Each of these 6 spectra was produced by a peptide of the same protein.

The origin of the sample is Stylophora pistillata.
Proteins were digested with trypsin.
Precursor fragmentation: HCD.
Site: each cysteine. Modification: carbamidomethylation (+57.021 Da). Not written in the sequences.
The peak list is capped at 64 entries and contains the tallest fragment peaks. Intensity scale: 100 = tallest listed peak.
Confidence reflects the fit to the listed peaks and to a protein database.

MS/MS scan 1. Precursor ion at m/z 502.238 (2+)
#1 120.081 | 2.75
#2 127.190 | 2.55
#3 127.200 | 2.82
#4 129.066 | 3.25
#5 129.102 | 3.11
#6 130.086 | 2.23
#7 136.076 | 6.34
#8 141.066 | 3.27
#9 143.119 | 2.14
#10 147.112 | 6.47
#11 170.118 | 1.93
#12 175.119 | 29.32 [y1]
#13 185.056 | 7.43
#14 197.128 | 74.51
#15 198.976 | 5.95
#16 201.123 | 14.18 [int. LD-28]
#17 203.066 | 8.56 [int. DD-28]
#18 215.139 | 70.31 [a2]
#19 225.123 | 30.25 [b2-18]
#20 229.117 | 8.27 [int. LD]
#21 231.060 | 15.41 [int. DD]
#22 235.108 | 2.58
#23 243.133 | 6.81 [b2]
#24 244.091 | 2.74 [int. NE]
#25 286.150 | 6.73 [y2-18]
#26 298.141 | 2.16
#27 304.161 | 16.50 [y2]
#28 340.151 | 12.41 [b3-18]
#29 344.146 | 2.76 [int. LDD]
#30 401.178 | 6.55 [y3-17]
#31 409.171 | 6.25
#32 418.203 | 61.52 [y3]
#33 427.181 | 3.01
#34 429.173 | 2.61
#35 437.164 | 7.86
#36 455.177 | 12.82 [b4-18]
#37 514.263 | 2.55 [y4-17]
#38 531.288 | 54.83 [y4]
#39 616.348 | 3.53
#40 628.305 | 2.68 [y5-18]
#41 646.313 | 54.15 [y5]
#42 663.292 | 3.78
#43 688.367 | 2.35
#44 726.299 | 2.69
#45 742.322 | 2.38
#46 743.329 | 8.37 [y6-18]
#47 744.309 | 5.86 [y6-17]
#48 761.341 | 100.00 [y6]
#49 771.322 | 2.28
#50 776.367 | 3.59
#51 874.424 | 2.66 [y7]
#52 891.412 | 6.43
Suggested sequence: ELDDLNER
Assignment confidence: almost certain

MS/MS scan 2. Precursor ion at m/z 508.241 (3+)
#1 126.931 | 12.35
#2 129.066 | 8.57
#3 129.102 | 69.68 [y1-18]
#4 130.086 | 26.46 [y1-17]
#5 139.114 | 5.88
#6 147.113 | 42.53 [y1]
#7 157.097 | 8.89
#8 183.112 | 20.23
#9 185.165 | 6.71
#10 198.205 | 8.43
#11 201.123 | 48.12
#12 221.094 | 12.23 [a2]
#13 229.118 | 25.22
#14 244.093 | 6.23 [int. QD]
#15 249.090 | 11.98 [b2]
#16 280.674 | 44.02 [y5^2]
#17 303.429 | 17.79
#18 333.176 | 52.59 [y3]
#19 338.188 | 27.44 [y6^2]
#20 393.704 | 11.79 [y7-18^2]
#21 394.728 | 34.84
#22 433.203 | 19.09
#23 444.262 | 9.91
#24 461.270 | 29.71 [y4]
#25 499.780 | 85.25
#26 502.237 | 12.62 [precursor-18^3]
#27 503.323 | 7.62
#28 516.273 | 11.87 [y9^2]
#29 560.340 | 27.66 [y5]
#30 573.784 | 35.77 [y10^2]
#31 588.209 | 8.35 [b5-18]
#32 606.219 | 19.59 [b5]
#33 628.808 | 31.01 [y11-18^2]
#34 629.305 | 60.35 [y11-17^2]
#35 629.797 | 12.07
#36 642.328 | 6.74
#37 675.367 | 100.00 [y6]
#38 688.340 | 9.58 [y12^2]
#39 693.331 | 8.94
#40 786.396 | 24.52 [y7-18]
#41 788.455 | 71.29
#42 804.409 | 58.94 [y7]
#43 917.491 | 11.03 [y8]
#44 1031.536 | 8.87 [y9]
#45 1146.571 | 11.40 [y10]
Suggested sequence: M(+15.99)TQDNLEDVKGEK
Assignment confidence: almost certain

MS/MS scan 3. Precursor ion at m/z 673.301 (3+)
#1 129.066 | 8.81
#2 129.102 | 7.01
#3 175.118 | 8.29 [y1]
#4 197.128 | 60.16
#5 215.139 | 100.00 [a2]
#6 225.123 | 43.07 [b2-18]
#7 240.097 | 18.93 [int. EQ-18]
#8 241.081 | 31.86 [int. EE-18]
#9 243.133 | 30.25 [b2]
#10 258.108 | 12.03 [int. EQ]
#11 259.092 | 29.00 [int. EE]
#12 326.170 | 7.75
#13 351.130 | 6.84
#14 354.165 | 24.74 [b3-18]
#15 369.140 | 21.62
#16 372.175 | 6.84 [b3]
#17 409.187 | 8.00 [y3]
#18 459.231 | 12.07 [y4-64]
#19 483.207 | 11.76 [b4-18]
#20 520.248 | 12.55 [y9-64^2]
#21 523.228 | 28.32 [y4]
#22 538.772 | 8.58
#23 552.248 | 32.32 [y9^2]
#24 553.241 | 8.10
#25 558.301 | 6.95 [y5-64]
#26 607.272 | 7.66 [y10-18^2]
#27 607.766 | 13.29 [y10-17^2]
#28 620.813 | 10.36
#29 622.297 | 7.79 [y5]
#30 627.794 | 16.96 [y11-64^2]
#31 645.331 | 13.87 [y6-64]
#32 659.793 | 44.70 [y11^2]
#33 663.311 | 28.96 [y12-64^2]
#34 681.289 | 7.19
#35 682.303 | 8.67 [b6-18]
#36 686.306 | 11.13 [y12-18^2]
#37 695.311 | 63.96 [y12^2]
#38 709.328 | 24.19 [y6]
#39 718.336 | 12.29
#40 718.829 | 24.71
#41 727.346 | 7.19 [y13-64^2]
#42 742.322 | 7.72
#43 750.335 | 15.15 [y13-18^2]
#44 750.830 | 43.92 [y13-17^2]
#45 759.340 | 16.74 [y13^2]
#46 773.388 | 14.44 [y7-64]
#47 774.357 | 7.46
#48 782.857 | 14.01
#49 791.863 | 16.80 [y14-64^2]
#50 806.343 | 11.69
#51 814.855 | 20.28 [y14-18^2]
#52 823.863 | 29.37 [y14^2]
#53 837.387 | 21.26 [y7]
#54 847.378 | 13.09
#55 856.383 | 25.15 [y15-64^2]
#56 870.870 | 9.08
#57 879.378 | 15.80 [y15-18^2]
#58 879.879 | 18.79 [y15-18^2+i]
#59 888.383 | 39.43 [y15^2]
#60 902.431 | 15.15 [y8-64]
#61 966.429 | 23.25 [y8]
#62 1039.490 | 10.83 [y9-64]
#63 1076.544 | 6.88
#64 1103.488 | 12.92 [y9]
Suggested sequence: ELEEQASQHEQSVNSM(+15.99)R
Assignment confidence: almost certain

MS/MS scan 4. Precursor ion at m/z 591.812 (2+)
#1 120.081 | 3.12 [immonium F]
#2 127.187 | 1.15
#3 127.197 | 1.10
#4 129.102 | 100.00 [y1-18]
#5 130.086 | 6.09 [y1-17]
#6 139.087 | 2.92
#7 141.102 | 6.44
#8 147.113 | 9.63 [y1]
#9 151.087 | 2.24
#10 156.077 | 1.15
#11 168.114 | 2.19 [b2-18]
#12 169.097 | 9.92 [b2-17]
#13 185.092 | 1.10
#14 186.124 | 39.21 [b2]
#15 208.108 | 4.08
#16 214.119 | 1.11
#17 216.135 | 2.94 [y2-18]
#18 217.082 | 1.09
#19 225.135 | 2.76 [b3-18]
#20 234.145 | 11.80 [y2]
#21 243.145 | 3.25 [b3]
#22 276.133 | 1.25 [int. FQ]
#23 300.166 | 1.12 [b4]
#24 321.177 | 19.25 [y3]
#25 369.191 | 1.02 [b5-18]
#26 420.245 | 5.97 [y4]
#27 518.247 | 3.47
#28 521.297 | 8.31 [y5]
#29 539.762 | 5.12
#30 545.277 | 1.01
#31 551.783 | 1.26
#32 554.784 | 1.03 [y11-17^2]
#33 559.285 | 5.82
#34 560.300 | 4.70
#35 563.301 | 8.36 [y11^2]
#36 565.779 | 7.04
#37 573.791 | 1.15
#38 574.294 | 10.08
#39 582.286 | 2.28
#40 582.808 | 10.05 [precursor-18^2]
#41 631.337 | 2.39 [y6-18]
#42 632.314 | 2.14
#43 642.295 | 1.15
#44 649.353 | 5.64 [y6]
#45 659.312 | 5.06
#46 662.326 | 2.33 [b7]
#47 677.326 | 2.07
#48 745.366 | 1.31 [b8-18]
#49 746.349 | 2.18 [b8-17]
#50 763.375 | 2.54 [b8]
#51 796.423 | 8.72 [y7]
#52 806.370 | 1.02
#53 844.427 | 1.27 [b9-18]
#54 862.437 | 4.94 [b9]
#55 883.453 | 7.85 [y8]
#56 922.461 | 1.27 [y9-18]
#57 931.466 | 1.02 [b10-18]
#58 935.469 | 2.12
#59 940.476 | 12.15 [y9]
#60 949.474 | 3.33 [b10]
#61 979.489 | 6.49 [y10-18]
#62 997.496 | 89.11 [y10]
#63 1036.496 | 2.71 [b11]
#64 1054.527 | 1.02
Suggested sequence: GKGGSFQTVSSK
Assignment confidence: almost certain

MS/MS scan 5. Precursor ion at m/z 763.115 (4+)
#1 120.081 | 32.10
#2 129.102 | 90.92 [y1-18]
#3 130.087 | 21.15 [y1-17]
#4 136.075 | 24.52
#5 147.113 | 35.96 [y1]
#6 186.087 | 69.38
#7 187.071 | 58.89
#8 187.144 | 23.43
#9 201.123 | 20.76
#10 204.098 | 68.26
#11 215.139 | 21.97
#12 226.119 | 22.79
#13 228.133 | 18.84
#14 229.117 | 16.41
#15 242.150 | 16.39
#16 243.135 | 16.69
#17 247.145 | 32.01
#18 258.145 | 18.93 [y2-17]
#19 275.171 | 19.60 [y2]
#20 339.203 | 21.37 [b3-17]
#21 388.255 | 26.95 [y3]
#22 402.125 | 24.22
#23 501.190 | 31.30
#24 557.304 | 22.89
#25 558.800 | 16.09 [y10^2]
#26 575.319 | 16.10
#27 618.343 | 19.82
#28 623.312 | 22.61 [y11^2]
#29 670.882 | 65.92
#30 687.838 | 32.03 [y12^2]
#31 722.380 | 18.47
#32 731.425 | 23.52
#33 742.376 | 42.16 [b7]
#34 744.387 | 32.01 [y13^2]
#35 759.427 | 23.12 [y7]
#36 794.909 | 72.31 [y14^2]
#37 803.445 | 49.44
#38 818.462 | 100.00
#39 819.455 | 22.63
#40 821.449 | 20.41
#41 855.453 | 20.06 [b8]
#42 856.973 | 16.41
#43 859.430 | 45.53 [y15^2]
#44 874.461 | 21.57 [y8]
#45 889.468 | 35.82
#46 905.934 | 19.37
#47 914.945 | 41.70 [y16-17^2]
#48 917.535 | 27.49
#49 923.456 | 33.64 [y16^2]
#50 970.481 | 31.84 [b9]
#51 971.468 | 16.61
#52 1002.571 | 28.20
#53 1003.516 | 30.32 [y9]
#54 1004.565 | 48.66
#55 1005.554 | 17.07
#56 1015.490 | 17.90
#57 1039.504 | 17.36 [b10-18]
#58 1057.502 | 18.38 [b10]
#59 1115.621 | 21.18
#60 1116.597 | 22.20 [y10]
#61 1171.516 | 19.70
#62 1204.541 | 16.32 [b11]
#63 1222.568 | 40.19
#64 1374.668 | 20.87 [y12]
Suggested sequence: LKNAEADLDSM(+15.99)QETIEELEDGKADLQK
Assignment confidence: almost certain

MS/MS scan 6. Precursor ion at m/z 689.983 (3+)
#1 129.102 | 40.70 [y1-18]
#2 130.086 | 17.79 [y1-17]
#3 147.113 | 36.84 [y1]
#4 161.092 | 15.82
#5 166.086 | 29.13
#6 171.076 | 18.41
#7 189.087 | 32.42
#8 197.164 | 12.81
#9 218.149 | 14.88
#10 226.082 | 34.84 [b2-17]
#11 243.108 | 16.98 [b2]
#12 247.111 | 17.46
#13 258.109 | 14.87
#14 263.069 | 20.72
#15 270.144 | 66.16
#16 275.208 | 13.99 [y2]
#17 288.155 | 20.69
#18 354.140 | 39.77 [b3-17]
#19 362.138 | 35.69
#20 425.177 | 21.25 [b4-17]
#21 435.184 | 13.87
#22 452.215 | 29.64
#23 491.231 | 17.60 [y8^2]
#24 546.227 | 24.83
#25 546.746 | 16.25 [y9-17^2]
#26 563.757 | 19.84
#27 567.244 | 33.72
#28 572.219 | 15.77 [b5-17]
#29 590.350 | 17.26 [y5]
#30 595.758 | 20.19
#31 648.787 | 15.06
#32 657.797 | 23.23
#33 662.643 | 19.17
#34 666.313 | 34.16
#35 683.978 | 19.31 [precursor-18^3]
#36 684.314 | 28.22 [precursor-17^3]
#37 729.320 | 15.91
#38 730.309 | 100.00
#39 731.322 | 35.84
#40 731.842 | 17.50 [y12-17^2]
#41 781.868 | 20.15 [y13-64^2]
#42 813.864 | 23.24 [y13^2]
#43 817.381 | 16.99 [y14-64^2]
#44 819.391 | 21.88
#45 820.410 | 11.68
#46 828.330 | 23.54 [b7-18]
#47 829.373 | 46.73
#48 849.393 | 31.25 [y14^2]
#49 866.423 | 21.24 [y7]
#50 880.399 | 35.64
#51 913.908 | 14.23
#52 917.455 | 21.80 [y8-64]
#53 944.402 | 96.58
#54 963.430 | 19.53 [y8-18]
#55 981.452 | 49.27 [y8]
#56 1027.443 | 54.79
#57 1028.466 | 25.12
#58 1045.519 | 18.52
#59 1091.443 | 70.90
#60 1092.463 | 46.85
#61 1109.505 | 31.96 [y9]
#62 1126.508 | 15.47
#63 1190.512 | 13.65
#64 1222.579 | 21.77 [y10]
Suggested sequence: QNQAM(+15.99)QELQDEM(+15.99)DSLKK
Assignment confidence: almost certain

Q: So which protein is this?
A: Myosin heavy chain, striated muscle (AWC38_SpisGene5058, A0A2B4SM05).